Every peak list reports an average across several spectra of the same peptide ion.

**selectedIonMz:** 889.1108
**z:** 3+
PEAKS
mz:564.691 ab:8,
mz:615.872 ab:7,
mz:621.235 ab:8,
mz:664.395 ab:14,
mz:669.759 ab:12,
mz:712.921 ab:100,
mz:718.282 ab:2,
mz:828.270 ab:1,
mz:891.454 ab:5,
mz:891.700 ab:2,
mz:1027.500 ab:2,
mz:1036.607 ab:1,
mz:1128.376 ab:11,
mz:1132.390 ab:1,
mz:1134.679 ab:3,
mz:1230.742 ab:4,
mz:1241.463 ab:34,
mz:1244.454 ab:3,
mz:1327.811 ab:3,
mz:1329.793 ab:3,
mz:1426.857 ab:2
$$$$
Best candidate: [+42.0106]-MESHN[+0.9840]GEANDLPPPPPLIAGVEPLK
P(correct): 90%
Mods: acetylation on the N-terminus and deamidation on N5 | Monoisotopic mass: 2664.3105 Da | Stretches of unproven order: M1-E7, A8-D10, P16-K25
Ion assignments: 1036.607 y10; 1230.742 y12; 615.872 y12++; 664.395 y13++; 712.921 y14++; 828.270 b7; 1128.376 b10; 564.691 b10++; 1241.463 b11; 621.235 b11++; 669.759 b12++; 718.282 b13++

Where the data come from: The sample was obtained from Zea mays. Note that fragmentation was by CID.